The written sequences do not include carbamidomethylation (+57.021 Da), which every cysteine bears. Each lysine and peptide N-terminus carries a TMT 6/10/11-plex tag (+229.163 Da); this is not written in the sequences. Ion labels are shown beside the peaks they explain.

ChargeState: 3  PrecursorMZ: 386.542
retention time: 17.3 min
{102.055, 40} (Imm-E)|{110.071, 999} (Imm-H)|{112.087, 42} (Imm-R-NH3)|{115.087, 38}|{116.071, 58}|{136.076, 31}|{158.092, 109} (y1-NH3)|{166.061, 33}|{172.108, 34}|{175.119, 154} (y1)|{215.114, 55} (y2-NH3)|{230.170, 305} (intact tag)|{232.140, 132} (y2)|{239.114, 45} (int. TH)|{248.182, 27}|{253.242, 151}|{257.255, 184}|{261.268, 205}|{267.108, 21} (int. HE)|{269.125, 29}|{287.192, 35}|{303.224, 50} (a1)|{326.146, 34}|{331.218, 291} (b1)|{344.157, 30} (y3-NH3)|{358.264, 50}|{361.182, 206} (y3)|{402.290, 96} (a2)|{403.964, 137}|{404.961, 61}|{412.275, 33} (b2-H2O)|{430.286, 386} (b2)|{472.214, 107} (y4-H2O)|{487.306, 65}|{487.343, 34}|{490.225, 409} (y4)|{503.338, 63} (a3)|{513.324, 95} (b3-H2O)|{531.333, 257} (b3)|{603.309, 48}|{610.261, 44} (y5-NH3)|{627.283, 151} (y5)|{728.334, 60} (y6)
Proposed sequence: TVTHEEGR
Probability correct: 99%
Competing matches: none found
Mods: only the fixed ones | Elemental formula: C45[13C]4H81N14[15N]O17 | Calculated monoisotopic mass: 1156.6039 Da | Explained intensity: 77% | Bonds covered: 7 of 7 | Species: Mytilus galloprovincialis

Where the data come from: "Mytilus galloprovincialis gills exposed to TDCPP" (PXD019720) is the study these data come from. The sample derives from Mytilus galloprovincialis. Experimental condition: run type: fraction series; material: gills; mixed conditions: control, solvent control (acetone) and TDCPP 10 µg/L at 7 and 28 days; extract: high pH reversed-phase peptide fraction; fraction: fraction 1. The protease used was trypsin. Acquisition was done on LTQ Orbitrap Elite.